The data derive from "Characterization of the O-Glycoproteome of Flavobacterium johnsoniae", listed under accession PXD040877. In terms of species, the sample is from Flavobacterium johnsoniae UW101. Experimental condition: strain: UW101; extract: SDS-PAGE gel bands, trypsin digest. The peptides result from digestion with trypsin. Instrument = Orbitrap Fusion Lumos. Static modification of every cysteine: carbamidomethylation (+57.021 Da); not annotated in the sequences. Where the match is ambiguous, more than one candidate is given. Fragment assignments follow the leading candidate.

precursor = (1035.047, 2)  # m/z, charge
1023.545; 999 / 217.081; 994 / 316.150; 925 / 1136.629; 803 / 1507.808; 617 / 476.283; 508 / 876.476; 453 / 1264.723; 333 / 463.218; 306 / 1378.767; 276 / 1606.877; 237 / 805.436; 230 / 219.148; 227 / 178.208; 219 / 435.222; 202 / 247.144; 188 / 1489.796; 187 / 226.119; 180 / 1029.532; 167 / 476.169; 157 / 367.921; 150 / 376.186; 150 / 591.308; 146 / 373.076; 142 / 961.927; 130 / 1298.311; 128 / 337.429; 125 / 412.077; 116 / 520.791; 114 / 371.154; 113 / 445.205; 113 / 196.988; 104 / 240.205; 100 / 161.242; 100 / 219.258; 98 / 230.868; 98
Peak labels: y4 at 476.283, y5 at 591.308, y7 at 805.436, y8 at 876.476, y9 at 1023.545, y10 at 1136.629, y11 at 1264.723, y12 at 1378.767, y13 at 1507.808, y14 at 1606.877, b2 at 217.081, b3 at 316.150, b4 at 463.218, y13-H2O at 1489.796, b4-H2O at 445.205, b9-NH3 at 1029.532, a4 at 435.222, int. VF-CO at 219.148, int. VF at 247.144, int. EVF at 376.186
Proposed peptide: SEVFVENKLFATLDTTVR
Est. probability: 99%
Modifications: none
Chemical formula: C93H149N23O30
Theoretical neutral mass: 2068.0841 Da
Explained intensity: 80%
Bonds covered: 12 of 17
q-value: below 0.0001
Taxon: Flavobacterium johnsoniae
Precursor neutral mass: 2068.079 Da
Order not shown by the fragments: S1-E2, T12-L13, T15-R18